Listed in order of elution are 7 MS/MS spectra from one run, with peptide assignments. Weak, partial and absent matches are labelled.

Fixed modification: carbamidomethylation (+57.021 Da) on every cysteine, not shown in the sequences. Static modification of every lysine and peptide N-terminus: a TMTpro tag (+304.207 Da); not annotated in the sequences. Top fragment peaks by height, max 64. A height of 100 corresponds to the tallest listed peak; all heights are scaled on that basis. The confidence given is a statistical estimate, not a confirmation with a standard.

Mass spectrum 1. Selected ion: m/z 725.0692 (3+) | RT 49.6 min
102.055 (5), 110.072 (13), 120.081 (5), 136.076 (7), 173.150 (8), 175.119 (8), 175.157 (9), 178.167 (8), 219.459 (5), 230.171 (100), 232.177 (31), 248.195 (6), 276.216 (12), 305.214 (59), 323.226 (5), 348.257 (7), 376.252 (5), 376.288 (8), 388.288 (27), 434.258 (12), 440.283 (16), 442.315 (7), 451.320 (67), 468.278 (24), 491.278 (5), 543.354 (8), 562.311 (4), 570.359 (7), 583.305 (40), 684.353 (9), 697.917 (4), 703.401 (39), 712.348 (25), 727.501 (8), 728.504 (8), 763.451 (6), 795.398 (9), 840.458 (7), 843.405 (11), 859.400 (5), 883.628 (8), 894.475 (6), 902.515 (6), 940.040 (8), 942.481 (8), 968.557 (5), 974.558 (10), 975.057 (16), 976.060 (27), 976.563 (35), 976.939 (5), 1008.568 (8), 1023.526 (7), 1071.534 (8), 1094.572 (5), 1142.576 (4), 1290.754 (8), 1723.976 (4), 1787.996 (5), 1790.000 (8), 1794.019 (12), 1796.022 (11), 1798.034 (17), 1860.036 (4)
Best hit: YDEM(ox)VEAMKK as its M+1 isotope (prob. 0.85); alternatively YDEMVEAM(ox)KK as its M+1 isotope (prob. 0.10)
The peaks do not settle the modification site.
Assignments for the first candidate: {"451.320": "y1", "305.214": "intact tag", "583.305": "b2", "703.401": "precursor-CH4SO+++", "712.348": "b3", "468.278": "b1", "440.283": "a1", "684.353": "a3", "543.354": "y4++", "883.628": "y2", "442.315": "y2++", "136.076": "immonium Y", "102.055": "immonium E"}

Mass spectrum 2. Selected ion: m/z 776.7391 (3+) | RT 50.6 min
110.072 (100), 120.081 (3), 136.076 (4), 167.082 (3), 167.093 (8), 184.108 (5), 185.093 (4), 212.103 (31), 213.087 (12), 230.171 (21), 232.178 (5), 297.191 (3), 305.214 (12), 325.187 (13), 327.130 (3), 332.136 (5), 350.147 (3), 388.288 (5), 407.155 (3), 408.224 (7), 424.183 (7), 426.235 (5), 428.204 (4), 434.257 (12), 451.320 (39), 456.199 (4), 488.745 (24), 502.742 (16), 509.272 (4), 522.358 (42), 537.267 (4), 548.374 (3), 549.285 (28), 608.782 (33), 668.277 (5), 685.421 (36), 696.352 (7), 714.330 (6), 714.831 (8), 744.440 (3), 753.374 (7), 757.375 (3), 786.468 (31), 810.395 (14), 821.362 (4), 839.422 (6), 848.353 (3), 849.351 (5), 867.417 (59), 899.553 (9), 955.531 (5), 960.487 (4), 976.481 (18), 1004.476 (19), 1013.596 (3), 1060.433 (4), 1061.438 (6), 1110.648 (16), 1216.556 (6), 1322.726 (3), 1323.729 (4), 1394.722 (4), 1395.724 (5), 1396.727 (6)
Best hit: EDFGGGHPDPNLTYAK as its M+2 isotope (prob. 0.99)
Assignments: {"110.072": "immonium H", "867.417": "b6", "522.358": "y2", "451.320": "y1", "685.421": "y3", "608.782": "b9++", "786.468": "y4", "212.103": "int(PN)", "549.285": "b2", "1004.476": "b7", "976.481": "a7", "502.742": "b7++", "1110.648": "y7", "810.395": "b5", "325.187": "int(PNL)", "434.257": "b1", "213.087": "int(PD)", "305.214": "intact tag", "899.553": "y5", "714.831": "b11++ isotope", "424.183": "int(PDPN)", "696.352": "b3", "753.374": "b4", "1216.556": "b9", "839.422": "a6", "714.330": "b11++", "184.108": "int(PN-CO)", "426.235": "int(PNLT)", "537.267": "int(PDPNL)", "136.076": "immonium Y", "1323.729": "y9 isotope", "185.093": "int(PD-CO)", "1322.726": "y9", "350.147": "int(HPD)", "120.081": "immonium F", "1013.596": "y6", "327.130": "int(DPN)"}

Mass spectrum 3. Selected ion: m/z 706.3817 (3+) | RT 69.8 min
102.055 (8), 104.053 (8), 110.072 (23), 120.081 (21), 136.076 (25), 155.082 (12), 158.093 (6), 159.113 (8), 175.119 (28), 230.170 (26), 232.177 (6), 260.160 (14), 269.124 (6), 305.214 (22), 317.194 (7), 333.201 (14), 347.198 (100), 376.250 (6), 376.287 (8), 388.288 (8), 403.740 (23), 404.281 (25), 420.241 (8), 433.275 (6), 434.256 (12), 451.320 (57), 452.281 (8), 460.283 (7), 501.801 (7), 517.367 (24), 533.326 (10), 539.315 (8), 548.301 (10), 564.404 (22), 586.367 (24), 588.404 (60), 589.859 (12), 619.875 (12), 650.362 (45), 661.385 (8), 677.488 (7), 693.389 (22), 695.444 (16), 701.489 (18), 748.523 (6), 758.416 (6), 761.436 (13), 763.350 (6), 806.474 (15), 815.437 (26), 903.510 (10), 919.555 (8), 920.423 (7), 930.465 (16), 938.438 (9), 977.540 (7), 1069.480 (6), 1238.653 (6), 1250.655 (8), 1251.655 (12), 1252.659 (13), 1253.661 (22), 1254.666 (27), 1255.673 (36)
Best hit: VLAICGPGNN(deam)GGDGLVAAR as its M+1 isotope (prob. 0.85); alternatively VLAICGPGNNGGDGLVAAR as its M+2 isotope (prob. 0.05)
The extra dalton could be deamidation or an isotope peak.
Assignments for the first candidate: {"588.404": "b3", "175.119": "y1", "815.437": "y9", "404.281": "b1", "586.367": "y6", "517.367": "b2", "305.214": "intact tag", "701.489": "b4", "930.465": "y10", "376.287": "a1", "317.194": "y3", "158.093": "y1-NH3", "758.416": "y8", "269.124": "int(PGN)"}

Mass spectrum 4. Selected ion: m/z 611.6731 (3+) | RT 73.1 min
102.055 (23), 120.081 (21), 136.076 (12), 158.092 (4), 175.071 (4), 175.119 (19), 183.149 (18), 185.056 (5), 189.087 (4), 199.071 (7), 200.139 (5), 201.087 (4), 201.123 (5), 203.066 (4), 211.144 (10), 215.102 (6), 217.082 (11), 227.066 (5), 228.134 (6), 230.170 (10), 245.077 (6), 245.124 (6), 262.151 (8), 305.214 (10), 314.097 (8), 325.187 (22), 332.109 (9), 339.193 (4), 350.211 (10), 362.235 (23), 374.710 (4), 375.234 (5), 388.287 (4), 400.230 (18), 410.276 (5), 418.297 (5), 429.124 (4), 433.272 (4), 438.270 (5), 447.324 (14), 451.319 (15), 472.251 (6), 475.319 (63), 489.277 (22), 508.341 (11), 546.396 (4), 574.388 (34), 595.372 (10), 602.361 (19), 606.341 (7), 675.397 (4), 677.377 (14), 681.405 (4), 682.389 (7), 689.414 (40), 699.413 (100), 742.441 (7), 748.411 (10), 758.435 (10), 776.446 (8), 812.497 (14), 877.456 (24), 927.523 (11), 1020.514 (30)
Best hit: GIVDSEDLPLNISR as its M+1 isotope (prob. 0.99)
Assignments: {"699.413": "y6", "475.319": "b2", "689.414": "b4", "574.388": "b3", "1020.514": "b7", "102.055": "immonium E", "362.235": "b1", "325.187": "int(PLN)", "489.277": "y4", "602.361": "y5", "175.119": "y1", "183.149": "int(LP-CO)", "447.324": "a2", "812.497": "y7", "217.082": "int(SE)", "927.523": "y8", "758.435": "b5-H2O", "211.144": "int(LP)", "305.214": "intact tag", "350.211": "y6++", "332.109": "int(DSE)", "776.446": "b5", "262.151": "y2", "314.097": "int(DSE-H2O)", "682.389": "y6-NH3", "199.071": "int(SE-H2O)", "228.134": "int(LN)", "245.124": "y2-NH3", "215.102": "int(VD)", "472.251": "y4-NH3", "245.077": "int(ED)", "201.123": "int(IS)", "375.234": "y3", "200.139": "int(LN-CO)", "185.056": "int(DS-H2O)", "227.066": "int(ED-H2O)", "438.270": "int(LPLN)", "175.071": "int(DS-CO)", "203.066": "int(DS)", "189.087": "int(SE-CO)", "681.405": "y6-H2O", "158.092": "y1-NH3", "546.396": "a3"}

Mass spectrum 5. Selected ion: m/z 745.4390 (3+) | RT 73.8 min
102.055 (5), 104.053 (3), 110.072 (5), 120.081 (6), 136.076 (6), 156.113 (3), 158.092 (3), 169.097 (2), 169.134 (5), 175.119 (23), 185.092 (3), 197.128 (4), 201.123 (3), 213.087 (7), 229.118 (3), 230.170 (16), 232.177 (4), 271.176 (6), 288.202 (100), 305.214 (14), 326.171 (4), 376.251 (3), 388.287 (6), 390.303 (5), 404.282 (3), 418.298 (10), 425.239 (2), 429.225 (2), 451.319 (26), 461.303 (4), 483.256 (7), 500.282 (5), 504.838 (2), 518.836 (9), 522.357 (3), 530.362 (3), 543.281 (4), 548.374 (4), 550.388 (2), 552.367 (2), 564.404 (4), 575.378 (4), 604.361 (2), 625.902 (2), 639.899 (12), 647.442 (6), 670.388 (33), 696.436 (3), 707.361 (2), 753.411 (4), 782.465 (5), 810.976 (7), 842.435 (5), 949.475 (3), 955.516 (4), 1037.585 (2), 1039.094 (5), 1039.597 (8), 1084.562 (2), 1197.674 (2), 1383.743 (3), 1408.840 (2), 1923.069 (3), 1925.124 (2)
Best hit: IKGEIEIGDGLPDIR as its M+1 isotope (prob. 0.99)
Assignments: {"288.202": "y2", "670.388": "y6", "175.119": "y1", "305.214": "intact tag", "639.899": "b6++", "418.298": "b1", "518.836": "b4++", "213.087": "int(PD)", "483.256": "y4-NH3", "810.976": "b10++", "271.176": "y2-NH3", "390.303": "a1", "842.435": "y8", "782.465": "b9++", "102.055": "immonium E", "500.282": "y4", "575.378": "b5++", "955.516": "y9", "326.171": "int(LPD)", "158.092": "y1-NH3", "201.123": "int(DI-CO)", "229.118": "int(DI)", "696.436": "b7++", "185.092": "int(PD-CO)", "1084.562": "y10"}

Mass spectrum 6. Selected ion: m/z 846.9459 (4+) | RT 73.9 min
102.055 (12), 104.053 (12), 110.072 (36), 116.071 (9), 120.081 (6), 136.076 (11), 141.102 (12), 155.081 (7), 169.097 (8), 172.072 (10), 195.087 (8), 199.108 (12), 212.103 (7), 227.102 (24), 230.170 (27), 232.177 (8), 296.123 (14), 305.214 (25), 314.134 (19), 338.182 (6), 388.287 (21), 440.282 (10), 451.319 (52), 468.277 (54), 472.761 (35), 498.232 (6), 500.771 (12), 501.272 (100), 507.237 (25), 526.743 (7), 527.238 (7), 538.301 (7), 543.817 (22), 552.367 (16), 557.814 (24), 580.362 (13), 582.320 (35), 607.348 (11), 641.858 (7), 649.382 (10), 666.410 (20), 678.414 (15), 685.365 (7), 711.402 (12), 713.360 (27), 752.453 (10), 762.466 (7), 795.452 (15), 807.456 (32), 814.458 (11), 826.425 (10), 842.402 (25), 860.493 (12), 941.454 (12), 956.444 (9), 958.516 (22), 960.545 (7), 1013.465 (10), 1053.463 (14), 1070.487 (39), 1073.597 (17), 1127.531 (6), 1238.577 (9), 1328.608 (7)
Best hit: YNMENGGPAPESITDKIYENTK as its M+1 isotope (prob. 0.99)
Assignments: {"468.277": "b1", "451.319": "y1", "1070.487": "b7", "582.320": "b2", "713.360": "b3", "305.214": "intact tag", "842.402": "b4", "227.102": "int(PE)", "958.516": "y5", "666.410": "y3", "314.134": "int(PES)", "1073.597": "y13++", "552.367": "y2", "795.452": "y4", "296.123": "int(PES-H2O)", "1053.463": "b7-NH3", "141.102": "int(PA-CO)", "199.108": "int(PE-CO)", "860.493": "y9++", "104.053": "immonium M", "102.055": "immonium E", "136.076": "immonium Y", "440.282": "a1", "752.453": "y7++", "1013.465": "b6", "172.072": "int(NG)", "649.382": "y3-NH3", "956.444": "b5", "1238.577": "b9", "169.097": "int(PA)", "685.365": "a3", "155.081": "int(GP)", "212.103": "int(GGP)", "960.545": "y11++", "762.466": "int(ITDK)"}

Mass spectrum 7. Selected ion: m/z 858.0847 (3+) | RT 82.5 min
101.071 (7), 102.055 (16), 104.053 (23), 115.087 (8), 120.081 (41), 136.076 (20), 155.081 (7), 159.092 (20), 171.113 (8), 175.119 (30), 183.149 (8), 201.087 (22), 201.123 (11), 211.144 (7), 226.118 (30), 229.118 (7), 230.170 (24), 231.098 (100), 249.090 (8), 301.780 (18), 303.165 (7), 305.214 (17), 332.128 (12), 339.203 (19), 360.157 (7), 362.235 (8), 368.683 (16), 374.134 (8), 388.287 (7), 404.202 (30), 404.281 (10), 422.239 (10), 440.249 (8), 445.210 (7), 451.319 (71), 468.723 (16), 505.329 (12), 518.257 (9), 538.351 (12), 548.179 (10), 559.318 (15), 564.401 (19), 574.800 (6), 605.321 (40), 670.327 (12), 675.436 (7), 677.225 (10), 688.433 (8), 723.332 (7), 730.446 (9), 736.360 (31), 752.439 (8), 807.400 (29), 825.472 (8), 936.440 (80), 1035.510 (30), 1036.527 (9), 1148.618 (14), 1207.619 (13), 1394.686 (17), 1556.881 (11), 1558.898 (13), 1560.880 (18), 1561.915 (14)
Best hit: GNEMAEVLM(ox)DFPQLTMTLPD (prob. 0.60); alternatively GNEMAEVLMDFPQLTM(ox)TLPD (prob. 0.25)
The peaks do not settle the modification site.
Assignments for the first candidate: {"231.098": "y2", "936.440": "b6", "120.081": "immonium F", "605.321": "b3", "736.360": "b4", "1035.510": "b7", "807.400": "b5", "104.053": "immonium M", "339.203": "int(PQL)", "305.214": "intact tag", "102.055": "immonium E", "332.128": "int(EMA)", "362.235": "b1", "440.249": "int(PQLT)", "101.071": "immonium Q", "360.157": "int(DFP)"}

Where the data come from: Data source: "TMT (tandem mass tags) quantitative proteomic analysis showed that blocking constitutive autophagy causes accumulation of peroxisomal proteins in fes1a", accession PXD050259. Sampled organism(s): Arabidopsis thaliana. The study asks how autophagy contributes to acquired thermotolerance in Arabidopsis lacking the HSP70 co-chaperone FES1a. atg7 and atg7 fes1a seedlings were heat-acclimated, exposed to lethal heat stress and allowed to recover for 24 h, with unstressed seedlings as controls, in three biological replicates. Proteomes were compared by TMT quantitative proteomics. Proteins were digested with trypsin. Spectra were recorded on Q Exactive HF using HCD fragmentation.